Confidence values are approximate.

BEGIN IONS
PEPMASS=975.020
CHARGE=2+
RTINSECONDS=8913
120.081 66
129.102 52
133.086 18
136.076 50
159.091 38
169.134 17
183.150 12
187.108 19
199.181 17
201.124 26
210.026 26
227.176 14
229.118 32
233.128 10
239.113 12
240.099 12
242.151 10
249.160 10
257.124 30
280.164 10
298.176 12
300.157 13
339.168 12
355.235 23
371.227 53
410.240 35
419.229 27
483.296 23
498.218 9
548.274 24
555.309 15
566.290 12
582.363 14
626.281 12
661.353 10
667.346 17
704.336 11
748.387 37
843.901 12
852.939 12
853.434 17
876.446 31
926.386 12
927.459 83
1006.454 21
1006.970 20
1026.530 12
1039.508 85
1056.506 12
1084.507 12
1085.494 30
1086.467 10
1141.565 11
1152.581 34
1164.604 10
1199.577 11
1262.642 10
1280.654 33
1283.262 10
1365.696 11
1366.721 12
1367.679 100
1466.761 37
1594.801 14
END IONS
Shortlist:
  LLQQVSQIYQSIEFSR[Label:13C(6)15N(4)] (prob. 0.99)
Chemical formula: C81[13C]6H139N19[15N]4O27 | Share of listed intensity explained: 51% | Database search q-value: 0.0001 | Source protein: Eukaryotic translation initiation factor 3 subunit A (EIF3A, Q14152)
Peak assignments: {"1367.679": "y11", "1039.508": "y8", "120.081": "imm. F", "136.076": "imm. Y", "748.387": "y6", "1466.761": "y12", "1152.581": "y9", "1280.654": "y10", "876.446": "y7", "257.124": "QQ internal", "419.229": "y3", "201.124": "SI internal", "548.274": "y4", "355.235": "b3", "483.296": "b4", "187.108": "VS internal", "199.181": "a2", "853.434": "y14-17^2", "227.176": "b2", "1594.801": "y13", "582.363": "b5", "852.939": "y14-18^2", "661.353": "y5", "1262.642": "y10-18", "242.151": "LQ internal"}

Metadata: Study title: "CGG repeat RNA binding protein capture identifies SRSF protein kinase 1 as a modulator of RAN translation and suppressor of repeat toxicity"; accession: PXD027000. Derived from Homo sapiens. Sample conditions: strain: HEK293T; material: cells; extract: FLAG pull-down of PP7-tagged RNA. Cleavage enzyme: trypsin. Data were collected with HCD fragmentation on Orbitrap Fusion.